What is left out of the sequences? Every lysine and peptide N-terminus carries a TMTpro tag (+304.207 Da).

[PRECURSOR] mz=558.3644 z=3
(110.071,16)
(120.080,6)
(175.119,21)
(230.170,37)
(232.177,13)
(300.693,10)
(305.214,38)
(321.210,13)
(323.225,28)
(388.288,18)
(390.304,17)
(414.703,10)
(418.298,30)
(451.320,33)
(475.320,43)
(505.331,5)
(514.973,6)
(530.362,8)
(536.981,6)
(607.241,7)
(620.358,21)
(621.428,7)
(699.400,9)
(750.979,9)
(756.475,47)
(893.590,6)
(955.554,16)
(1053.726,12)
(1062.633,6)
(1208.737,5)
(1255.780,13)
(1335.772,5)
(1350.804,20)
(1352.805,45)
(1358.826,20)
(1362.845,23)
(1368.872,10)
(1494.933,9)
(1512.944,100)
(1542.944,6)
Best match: LSDKGLK (95%)
Modifications: only the fixed ones | Monoisotopic mass: 1672.0705 Da | Cleavages seen: 5 of 6 | Protein's organism: Mus musculus | Precursor neutral mass: 1672.071 Da | Order not shown by the fragments: G5-L6
Peaks accounted for:
(110.071,16) (unknown)
(120.080,6) (unknown)
(175.119,21) (unknown)
(230.170,37) (unknown)
(232.177,13) (unknown)
(300.693,10) (unknown)
(305.214,38) (whole tag)
(321.210,13) (unknown)
(323.225,28) (unknown)
(388.288,18) (unknown)
(390.304,17) (a1)
(414.703,10) (unknown)
(418.298,30) (b1)
(451.320,33) (y1)
(475.320,43) (unknown)
(505.331,5) (b2)
(514.973,6) (unknown)
(530.362,8) (unknown)
(536.981,6) (unknown)
(607.241,7) (unknown)
(620.358,21) (b3)
(621.428,7) (y3)
(699.400,9) (unknown)
(750.979,9) (unknown)
(756.475,47) (unknown)
(893.590,6) (unknown)
(955.554,16) (unknown)
(1053.726,12) (y4)
(1062.633,6) (unknown)
(1208.737,5) (unknown)
(1255.780,13) (y6)
(1335.772,5) (unknown)
(1350.804,20) (unknown)
(1352.805,45) (unknown)
(1358.826,20) (unknown)
(1362.845,23) (unknown)
(1368.872,10) (unknown)
(1494.933,9) (unknown)
(1512.944,100) (unknown)
(1542.944,6) (unknown)

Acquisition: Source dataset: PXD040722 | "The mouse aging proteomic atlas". Derived from Mus musculus. Conditions of this sample: strain: C57BL/6J; genotype: wild type; mixed in run: ages 6, 15, 24 and 30 months. Protease: trypsin. Mass spectrometer used: Orbitrap Fusion Lumos.